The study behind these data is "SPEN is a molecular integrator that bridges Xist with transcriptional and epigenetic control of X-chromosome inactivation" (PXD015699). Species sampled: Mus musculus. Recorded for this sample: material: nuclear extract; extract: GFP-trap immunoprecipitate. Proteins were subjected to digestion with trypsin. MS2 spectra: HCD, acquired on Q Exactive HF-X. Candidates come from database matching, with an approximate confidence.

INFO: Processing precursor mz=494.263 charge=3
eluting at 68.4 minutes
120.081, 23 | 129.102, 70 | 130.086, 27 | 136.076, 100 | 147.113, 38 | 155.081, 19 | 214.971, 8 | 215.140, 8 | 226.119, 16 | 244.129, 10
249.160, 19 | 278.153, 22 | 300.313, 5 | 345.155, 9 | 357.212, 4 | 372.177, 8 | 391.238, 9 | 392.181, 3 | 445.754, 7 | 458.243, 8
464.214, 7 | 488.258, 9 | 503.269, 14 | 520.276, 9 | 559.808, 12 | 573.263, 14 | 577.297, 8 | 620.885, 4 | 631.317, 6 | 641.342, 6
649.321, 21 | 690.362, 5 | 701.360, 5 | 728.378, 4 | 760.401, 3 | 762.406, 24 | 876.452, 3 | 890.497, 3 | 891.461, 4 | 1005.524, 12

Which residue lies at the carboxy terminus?
Lysine (K).

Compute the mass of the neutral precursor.
By the relation M = (m/z − 1.00728) × 3, M is 1479.767 Da.

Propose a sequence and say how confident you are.
QAYIDKLEELMK 99%

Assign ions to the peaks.
  147.113 y1
  278.153 y2
  391.238 y3
  520.276 y4
  649.321 y5
  762.406 y6
  890.497 y7
  445.754 y7++
  1005.524 y8
  503.269 y8++
  559.808 y9++
  641.342 y10++
  129.102 y1-H2O
  130.086 y1-NH3
  631.317 y5-H2O
  345.155 b3-H2O
  458.243 b4-H2O
  573.263 b5-H2O
  701.360 b6-H2O
  488.258 parent-H2O+++
  244.129 DK internal
  357.212 IDK internal
  372.177 LEE internal
  392.181 YID internal
  136.076 Imm-Y

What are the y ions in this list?
y1, y2, y3, y4, y5, y6, y7, y8, y9 and y10.

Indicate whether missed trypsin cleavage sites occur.
After K6; 1 in total.

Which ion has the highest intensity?
m/z 136.076 is assigned as Imm-Y, that is, the immonium ion of tyrosine.

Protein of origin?
Heat shock protein 105 kDa (Hsph1, Q61699), residues 687 to 698.